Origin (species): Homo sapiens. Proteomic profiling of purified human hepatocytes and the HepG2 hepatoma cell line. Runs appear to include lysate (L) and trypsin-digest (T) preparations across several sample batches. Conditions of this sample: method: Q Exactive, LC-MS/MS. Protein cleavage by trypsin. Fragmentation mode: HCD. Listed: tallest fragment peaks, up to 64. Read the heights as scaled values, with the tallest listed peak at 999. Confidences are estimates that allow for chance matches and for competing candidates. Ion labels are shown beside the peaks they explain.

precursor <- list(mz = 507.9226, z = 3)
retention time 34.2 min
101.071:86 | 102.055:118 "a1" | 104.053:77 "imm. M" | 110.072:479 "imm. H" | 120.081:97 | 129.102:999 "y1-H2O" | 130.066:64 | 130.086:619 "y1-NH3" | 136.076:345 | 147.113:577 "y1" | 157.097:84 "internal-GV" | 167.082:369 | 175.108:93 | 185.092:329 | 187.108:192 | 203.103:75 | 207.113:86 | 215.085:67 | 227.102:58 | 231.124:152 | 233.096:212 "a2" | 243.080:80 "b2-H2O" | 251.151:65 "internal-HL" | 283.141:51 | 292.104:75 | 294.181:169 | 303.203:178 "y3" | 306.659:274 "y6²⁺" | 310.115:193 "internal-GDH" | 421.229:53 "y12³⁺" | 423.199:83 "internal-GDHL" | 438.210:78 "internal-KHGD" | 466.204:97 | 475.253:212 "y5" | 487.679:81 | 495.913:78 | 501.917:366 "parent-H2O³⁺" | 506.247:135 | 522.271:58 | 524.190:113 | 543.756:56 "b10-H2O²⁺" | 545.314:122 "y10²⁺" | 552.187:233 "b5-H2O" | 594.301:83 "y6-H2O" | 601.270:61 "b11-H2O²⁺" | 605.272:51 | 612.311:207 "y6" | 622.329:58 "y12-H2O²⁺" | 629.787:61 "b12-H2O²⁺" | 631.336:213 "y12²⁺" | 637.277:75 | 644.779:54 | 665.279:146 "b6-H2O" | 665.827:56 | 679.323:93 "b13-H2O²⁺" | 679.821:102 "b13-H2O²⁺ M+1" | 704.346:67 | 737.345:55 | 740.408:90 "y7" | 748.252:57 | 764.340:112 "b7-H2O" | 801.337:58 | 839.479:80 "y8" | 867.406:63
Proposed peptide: EMGDHLVKHGDGVK
Probability: 99%
Formula: C64H104N20O21S; Theoretical neutral mass: 1520.7406 Da; Mass error: +3.5 ppm; Matched intensity: 65%; Protein's organism: Homo sapiens; Order taken from the database: E1-M2, G3-D4, H5-L6, G10-D11, G12-V13